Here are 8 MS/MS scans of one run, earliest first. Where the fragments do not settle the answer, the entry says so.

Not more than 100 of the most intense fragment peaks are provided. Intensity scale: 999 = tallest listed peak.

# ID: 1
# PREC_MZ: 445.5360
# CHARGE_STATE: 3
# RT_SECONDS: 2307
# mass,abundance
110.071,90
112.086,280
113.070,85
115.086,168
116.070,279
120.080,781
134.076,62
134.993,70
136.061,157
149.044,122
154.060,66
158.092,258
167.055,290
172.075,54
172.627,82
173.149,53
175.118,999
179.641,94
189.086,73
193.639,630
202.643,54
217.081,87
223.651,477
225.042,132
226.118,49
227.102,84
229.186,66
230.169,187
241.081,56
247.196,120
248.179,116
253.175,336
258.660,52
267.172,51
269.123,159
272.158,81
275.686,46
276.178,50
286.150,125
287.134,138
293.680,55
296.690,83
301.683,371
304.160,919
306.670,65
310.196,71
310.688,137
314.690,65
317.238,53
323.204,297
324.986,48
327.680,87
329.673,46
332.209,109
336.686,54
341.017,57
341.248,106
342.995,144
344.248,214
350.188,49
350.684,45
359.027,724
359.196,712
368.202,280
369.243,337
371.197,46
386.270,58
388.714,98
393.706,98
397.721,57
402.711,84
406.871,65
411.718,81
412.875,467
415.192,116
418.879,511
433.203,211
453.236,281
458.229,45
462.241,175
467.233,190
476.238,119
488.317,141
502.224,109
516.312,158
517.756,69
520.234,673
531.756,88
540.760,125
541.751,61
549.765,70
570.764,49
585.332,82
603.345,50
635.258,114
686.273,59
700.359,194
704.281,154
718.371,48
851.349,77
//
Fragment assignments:
| m/z | ion |
|---|---|
| 175.118 | y1 |
| 304.160 | y2 |
| 120.080 | immonium F |
| 359.196 | b4-H3PO4++ |
| 520.234 | y4 |
| 193.639 | b1++ |
| 412.875 | precursor-H3PO4+++ |
| 301.683 | b3-H3PO4++ |
| 112.086 | immonium R-NH3 |
| 158.092 | y1-NH3 |
| 433.203 | y3 |
| 467.233 | b6-H3PO4++ |
| 230.169 | cleaved tag |
| 516.312 | b2-NH3 |
| 704.281 | y6-H3PO4 |
| 287.134 | y2-NH3 |
| 286.150 | y2-H2O |
| 415.192 | y3-H2O |
| 635.258 | y5 |
| 502.224 | y4-H2O |
| 531.756 | b7-H3PO4++ |
| 217.081 | internal-SE |
| 402.711 | b5-H3PO4++ |
| 851.349 | y7-H3PO4 |
| 189.086 | internal-SE-CO |
| 386.270 | b1 |
| 258.660 | b2-NH3++ |
| 267.172 | b2++ |
Matches:
1. (+229.16)-RFS(+79.97)DSEER [0.98]
Formula: C49[13C]4H85N15[15N]O22P

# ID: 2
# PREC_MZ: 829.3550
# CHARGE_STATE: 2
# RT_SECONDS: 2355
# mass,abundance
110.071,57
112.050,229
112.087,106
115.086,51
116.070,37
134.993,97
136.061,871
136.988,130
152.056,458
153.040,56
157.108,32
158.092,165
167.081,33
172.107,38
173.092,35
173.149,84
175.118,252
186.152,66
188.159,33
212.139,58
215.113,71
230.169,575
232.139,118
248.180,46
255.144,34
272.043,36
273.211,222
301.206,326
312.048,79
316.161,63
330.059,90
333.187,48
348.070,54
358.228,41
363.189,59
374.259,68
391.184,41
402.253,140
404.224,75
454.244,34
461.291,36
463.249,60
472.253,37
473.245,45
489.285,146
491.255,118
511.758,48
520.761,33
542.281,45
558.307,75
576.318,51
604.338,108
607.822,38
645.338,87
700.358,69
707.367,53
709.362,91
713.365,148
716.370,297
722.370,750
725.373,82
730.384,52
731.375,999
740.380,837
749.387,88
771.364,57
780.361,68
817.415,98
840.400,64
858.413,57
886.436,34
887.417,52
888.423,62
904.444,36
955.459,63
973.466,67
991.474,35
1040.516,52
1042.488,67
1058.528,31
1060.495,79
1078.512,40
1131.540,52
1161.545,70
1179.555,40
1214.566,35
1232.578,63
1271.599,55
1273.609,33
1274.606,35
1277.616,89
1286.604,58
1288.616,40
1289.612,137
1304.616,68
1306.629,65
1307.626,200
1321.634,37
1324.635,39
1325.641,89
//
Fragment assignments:
| m/z | ion |
|---|---|
| 230.169 | cleaved tag |
| 301.206 | b1 |
| 175.118 | y1 |
| 273.211 | a1 |
| 158.092 | y1-NH3 |
| 489.285 | b3 |
| 402.253 | b2 |
| 491.255 | y5 |
| 232.139 | y2 |
| 604.338 | y6 |
| 112.087 | immonium R-NH3 |
| 817.415 | y9-H3PO4 |
| 645.338 | b5-H3PO4 |
| 404.224 | y4 |
| 558.307 | b4-H3PO4 |
| 215.113 | y2-NH3 |
| 374.259 | a2 |
| 780.361 | precursor-H3PO4++ |
| 316.161 | y3-NH3 |
| 730.384 | y8-H3PO4 |
| 333.187 | y3 |
| 473.245 | y5-H2O |
| 461.291 | a3 |
| 904.444 | y10-H3PO4 |
| 157.108 | y1-H2O |
Matches:
1. (+229.16)-ATSS(+79.97)SSGS(+79.97)LSATGR [0.30]
2. (+229.16)-ATSSS(+79.97)SGS(+79.97)LSATGR [0.30]
3. (+229.16)-ATSSS(+79.97)S(+79.97)GSLSATGR [0.10]
4. (+229.16)-ATS(+79.97)SSSGS(+79.97)LSATGR [0.10]
The site of the modification is ambiguous.

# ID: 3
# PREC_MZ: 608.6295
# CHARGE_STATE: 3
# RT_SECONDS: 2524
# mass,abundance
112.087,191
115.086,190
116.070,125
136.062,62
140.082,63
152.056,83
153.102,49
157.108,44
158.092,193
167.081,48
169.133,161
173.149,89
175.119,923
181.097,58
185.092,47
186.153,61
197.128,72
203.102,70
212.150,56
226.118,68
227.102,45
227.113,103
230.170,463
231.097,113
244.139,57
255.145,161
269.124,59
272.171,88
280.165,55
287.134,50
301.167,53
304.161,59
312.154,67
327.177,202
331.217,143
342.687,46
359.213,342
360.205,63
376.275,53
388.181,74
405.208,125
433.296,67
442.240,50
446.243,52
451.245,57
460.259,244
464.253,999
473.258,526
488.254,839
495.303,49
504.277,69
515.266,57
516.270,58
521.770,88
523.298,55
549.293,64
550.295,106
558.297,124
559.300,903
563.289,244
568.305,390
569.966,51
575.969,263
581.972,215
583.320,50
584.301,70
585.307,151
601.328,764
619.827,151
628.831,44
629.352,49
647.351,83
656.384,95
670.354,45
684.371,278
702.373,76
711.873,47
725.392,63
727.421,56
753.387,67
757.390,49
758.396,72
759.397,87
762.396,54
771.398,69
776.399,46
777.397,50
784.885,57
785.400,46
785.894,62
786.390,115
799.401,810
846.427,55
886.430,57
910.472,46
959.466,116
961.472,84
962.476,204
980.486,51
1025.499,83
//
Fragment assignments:
| m/z | ion |
|---|---|
| 464.253 | y8-H3PO4++ |
| 175.119 | y1 |
| 488.254 | b2 |
| 799.401 | b5 |
| 601.328 | y5 |
| 230.170 | cleaved tag |
| 359.213 | b1 |
| 684.371 | b4 |
| 575.969 | precursor-H3PO4+++ |
| 460.259 | a2 |
| 563.289 | b8-H3PO4++ |
| 158.092 | y1-NH3 |
| 112.087 | immonium R-NH3 |
| 169.133 | internal-PV-CO |
| 585.307 | b3 |
| 619.827 | y11-H3PO4++ |
| 331.217 | a1 |
| 405.208 | y3 |
| 231.097 | internal-TE |
| 656.384 | a4 |
| 521.770 | b7++ |
| 1025.499 | b7-NH3 |
| 388.181 | y3-NH3 |
| 197.128 | internal-PV |
| 203.102 | internal-TE-CO |
| 584.301 | y5-NH3 |
| 504.277 | y4 |
| 312.154 | internal-PVD |
| 304.161 | y2 |
| 886.430 | b6 |
| 244.139 | internal-SR |
| 301.167 | y5++ |
| 583.320 | y5-H2O |
| 287.134 | y2-NH3 |
| 711.873 | b11-H3PO4++ |
| 342.687 | y6-H3PO4++ |
| 776.399 | b12-H3PO4++ |
| 227.102 | internal-EP |
| 157.108 | y1-H2O |
Matches:
1. (+229.16)-EEPVDSRT(+79.97)PVTER [0.80]
2. (+229.16)-EEPVDS(+79.97)RTPVTER [0.15]
The site of the modification is ambiguous.

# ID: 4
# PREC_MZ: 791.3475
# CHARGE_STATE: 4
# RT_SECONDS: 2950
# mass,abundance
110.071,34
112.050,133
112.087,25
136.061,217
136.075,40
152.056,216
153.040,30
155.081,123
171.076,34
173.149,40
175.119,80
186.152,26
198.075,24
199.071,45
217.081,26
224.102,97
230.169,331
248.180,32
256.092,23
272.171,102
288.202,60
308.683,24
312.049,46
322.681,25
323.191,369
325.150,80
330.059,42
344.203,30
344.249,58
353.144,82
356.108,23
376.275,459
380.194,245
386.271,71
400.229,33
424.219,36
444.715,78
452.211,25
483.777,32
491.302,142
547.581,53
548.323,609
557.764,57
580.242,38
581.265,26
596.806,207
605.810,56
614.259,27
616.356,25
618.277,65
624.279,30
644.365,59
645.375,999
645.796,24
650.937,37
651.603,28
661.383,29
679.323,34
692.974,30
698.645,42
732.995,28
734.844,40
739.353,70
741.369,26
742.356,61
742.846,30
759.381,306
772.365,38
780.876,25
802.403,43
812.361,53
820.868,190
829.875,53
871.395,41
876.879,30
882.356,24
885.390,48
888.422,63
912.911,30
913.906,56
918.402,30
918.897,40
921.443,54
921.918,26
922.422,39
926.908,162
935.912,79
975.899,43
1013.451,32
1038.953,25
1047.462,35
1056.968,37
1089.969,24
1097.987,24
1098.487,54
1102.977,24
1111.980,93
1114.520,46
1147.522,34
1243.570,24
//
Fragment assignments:
| m/z | ion |
|---|---|
| 645.375 | y4 |
| 548.323 | y3 |
| 376.275 | y1 |
| 323.191 | y4++ |
| 230.169 | cleaved tag |
| 759.381 | b4 |
| 380.194 | b4++ |
| 820.868 | b12-H3PO4++ |
| 491.302 | y2 |
| 155.081 | internal-PG |
| 444.715 | b5++ |
| 386.271 | b1 |
| 888.422 | b5 |
| 742.356 | b4-NH3 |
| 557.764 | b7++ |
| 885.390 | b13-H3PO4++ |
| 1114.520 | b7 |
| 199.071 | internal-SE-H2O |
| 975.899 | b14-H3PO4++ |
| 871.395 | b5-NH3 |
| 734.844 | b10-H3PO4++ |
| 580.242 | b12+++ |
| 217.081 | internal-SE |
| 741.369 | b4-H2O |
| 112.087 | immonium R-NH3 |
| 616.356 | a3 |
| 322.681 | b3++ |
| 1243.570 | b8 |
| 882.356 | y14++ |
Matches:
1. (+229.16)-REEDEPEERS(+79.97)GDET(+79.97)PGSEVPGDK(+229.16) [0.65]
2. (+229.16)-REEDEPEERS(+79.97)GDETPGS(+79.97)EVPGDK(+229.16) [0.30]
3. (+229.16)-REEDEPEERSGDET(+79.97)PGS(+79.97)EVPGDK(+229.16) [0.05]
The site of the modification is ambiguous.

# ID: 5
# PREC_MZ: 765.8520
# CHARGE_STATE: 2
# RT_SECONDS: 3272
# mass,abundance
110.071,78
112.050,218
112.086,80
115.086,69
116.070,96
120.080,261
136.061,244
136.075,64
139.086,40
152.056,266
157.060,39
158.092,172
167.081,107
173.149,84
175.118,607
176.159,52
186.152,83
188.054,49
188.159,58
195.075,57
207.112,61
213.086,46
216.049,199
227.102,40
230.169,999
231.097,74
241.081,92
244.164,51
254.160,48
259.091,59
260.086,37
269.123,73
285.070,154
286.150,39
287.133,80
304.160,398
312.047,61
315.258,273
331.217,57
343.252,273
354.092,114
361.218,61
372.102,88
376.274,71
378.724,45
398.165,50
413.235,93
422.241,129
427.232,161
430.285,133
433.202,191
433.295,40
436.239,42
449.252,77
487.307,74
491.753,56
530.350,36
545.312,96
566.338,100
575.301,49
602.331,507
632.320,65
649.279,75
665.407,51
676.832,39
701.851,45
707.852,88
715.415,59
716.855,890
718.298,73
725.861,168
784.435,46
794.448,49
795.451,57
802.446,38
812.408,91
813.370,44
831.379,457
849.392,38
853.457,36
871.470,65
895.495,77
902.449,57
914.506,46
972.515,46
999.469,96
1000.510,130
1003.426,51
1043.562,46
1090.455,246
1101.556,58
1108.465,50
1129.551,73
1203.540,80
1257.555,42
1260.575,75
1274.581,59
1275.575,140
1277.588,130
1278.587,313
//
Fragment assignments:
| m/z | ion |
|---|---|
| 230.169 | cleaved tag |
| 716.855 | precursor-H3PO4++ |
| 175.118 | y1 |
| 602.331 | b4 |
| 831.379 | y7-H3PO4 |
| 304.160 | y2 |
| 315.258 | a1 |
| 343.252 | b1 |
| 1090.455 | y10-H3PO4 |
| 433.202 | y3 |
| 158.092 | y1-NH3 |
| 430.285 | b2 |
| 1000.510 | b8-H3PO4 |
| 112.086 | immonium R-NH3 |
| 287.133 | y2-NH3 |
| 649.279 | y5 |
| 487.307 | b3 |
| 1129.551 | b9-H3PO4 |
| 718.298 | y6-H3PO4 |
| 871.470 | b7-H3PO4 |
| 715.415 | b5 |
| 1003.426 | y9-H3PO4 |
| 784.435 | b6-H3PO4 |
| 286.150 | y2-H2O |
| 260.086 | internal-SGD |
Matches:
1. (+229.16)-ISGDLS(+79.97)SEEER [0.70]
2. (+229.16)-ISGDLSS(+79.97)EEER [0.25]
The site of the modification is ambiguous.

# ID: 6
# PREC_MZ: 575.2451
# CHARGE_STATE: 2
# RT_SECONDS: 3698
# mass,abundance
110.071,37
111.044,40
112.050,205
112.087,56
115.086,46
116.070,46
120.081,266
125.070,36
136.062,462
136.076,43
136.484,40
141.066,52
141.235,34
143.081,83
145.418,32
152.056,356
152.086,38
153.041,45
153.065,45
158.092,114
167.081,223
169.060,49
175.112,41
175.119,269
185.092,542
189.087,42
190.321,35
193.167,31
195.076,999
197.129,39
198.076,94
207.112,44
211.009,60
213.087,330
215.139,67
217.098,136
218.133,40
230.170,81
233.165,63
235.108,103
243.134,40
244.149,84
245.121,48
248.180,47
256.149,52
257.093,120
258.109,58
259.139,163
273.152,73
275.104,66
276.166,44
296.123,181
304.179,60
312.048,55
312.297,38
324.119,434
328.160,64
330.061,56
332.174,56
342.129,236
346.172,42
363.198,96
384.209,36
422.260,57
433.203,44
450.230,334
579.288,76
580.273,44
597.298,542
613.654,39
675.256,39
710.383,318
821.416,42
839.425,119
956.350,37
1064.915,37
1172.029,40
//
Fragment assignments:
| m/z | ion |
|---|---|
| 597.298 | y5 |
| 450.230 | y4 |
| 213.087 | b2-H3PO4 |
| 710.383 | y6 |
| 175.119 | y1 |
| 120.081 | immonium F |
| 342.129 | b3-H3PO4 |
| 259.139 | y2-NH3 |
| 839.425 | y7 |
| 158.092 | y1-NH3 |
| 363.198 | y3 |
| 579.288 | y5-H2O |
| 112.087 | immonium R-NH3 |
| 433.203 | y4-NH3 |
| 276.166 | y2 |
| 580.273 | y5-NH3 |
| 821.416 | y7-H2O |
| 346.172 | y3-NH3 |
Matches:
1. (+42.01)-ST(+79.97)ELFSSTR [0.75]
2. (+42.01)-S(+79.97)TELFSSTR [0.20]
The site of the modification is ambiguous.

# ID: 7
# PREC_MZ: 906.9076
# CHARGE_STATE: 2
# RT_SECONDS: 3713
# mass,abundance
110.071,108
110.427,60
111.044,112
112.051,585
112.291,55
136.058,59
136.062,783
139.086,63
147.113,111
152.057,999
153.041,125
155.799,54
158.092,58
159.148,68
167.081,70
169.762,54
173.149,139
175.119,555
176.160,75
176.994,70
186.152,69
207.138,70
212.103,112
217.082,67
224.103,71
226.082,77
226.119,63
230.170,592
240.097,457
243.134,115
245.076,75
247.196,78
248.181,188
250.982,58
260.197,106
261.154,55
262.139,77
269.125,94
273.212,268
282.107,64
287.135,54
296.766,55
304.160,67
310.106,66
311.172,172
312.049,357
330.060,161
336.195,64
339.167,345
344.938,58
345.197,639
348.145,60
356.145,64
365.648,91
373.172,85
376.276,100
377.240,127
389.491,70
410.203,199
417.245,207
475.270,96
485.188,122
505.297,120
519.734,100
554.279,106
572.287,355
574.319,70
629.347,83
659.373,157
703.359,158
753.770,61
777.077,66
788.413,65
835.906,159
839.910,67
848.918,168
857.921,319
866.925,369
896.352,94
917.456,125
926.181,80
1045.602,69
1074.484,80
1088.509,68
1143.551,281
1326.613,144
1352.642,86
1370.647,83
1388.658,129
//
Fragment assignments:
| m/z | ion |
|---|---|
| 345.197 | b1 |
| 230.170 | cleaved tag |
| 175.119 | y1 |
| 857.921 | precursor-H3PO4++ |
| 1143.551 | y9 |
| 417.245 | y3 |
| 659.373 | y5 |
| 917.456 | y7 |
| 485.188 | internal-PEEE |
| 475.270 | a3 |
| 896.352 | b6 |
| 1370.647 | y12-H3PO4 |
| 304.160 | y2 |
| 788.413 | y6 |
| 356.145 | internal-PEE |
| 158.092 | y1-NH3 |
| 287.135 | y2-NH3 |
Matches:
1. (+229.16)-DGTS(+79.97)PEEEIEIER [0.90]
2. (+229.16)-DGT(+79.97)SPEEEIEIER [0.10]
The site of the modification is ambiguous.
Formula: C69[13C]4H119N17[15N]O33P

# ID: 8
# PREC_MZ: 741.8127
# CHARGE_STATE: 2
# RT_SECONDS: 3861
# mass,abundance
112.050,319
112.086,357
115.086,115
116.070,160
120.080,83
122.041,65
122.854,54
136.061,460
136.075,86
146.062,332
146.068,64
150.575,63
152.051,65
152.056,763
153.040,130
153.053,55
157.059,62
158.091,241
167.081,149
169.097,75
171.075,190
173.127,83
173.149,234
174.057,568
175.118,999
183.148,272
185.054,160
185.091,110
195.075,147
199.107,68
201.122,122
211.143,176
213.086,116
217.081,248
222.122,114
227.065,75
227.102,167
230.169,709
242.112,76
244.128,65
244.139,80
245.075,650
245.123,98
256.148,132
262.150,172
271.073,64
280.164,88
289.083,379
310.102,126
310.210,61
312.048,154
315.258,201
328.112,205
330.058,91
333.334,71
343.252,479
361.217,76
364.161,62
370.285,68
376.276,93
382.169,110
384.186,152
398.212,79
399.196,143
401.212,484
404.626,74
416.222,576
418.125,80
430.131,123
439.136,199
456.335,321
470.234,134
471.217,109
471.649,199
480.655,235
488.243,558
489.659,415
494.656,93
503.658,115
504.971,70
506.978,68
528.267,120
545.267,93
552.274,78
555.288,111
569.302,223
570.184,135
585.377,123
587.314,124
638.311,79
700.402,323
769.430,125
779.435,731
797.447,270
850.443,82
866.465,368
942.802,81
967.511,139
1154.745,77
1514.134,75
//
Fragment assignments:
| m/z | ion |
|---|---|
| 175.118 | y1 |
| 779.435 | y7-H2O |
| 174.057 | b1 |
| 488.243 | y4 |
| 401.212 | y3 |
| 289.083 | b2 |
| 866.465 | y8-H3PO4 |
| 112.086 | immonium R-NH3 |
| 146.062 | a1 |
| 797.447 | y7 |
| 158.091 | y1-NH3 |
| 569.302 | y5-H2O |
| 384.186 | y3-NH3 |
| 967.511 | y9-H3PO4 |
| 470.234 | y4-H2O |
| 587.314 | y5 |
| 471.217 | y4-NH3 |
| 418.125 | b3 |
| 271.073 | b2-H2O |
| 310.210 | internal-PLV |
Matches:
1. (+42.01)-MDETS(+79.97)PLVSPER [0.95]
Formula: C58H96N15O26PS

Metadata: Taxonomy: Homo sapiens. The study asks how pancreatic cancer cells adapt to pharmacologic inhibition of the amino acid transporter LAT1. MIA PaCa-2 cells were treated with the LAT1 inhibitor JPH203, and a second experiment combined it with the AKT inhibitor MK-2206. Each experiment is one TMT-multiplexed set: the phosphoproteomics set was enriched by IMAC and run as several fractions, and the combination set was run as two runs. Proteolytic enzyme: trypsin. The instrument used was Q Exactive.